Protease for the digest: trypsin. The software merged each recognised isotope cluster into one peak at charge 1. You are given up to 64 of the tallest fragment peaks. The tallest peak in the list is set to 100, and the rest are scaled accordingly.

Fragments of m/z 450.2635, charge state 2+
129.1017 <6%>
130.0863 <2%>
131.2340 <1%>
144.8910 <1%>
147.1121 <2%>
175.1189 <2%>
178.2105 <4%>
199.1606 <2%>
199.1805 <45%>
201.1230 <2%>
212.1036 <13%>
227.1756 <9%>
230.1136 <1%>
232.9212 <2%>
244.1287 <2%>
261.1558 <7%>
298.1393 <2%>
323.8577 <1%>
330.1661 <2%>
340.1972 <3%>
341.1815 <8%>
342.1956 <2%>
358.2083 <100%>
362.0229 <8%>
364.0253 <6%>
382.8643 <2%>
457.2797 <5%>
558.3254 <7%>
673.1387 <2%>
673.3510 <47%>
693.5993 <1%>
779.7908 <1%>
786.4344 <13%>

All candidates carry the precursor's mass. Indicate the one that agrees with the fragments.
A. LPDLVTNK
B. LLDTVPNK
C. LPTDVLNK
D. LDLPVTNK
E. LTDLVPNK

B fits best. Matched ions (b and y): 3 for A, 8 for B, 3 for C, 5 for D and 6 for E.

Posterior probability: 0.99
Peak identities: 147.1121: y1 | 261.1558: y2 | 358.2083: y3 | 457.2797: y4 | 558.3254: y5 | 673.3510: y6 | 786.4344: y7 | 227.1756: b2 | 129.1017: y1-H2O | 130.0863: y1-NH3 | 244.1287: y2-NH3 | 340.1972: y3-H2O | 341.1815: y3-NH3 | 199.1805: a2 | 201.1230: internal-TV | 212.1036: internal-PN | 330.1661: internal-LDT